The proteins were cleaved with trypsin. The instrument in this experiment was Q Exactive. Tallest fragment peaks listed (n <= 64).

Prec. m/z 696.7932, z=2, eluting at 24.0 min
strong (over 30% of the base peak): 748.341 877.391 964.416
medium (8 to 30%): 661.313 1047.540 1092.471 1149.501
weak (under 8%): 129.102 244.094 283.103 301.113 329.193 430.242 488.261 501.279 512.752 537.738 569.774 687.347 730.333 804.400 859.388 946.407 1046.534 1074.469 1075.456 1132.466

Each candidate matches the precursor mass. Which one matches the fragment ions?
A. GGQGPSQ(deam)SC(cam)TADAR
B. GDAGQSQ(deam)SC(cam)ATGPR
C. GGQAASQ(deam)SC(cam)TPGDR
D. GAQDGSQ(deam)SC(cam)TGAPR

It is B, GDAGQSQ(deam)SC(cam)ATGPR. The counts of b and y ions that match are 0 for A, 11 for B, 0 for C and 5 for D.

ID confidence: 0.99
Marked peaks: b3 (244.094); b4-H2O (283.103); b4 (301.113); y3 (329.193); y4 (430.242); y5 (501.279); y10-H2O^2 (537.738); y6 (661.313); y7-H2O (730.333); y7 (748.341); y8 (877.391); y9-H2O (946.407); y9 (964.416); y10-H2O (1074.469); y10-NH3 (1075.456); y10 (1092.471); y11-NH3 (1132.466); y11 (1149.501)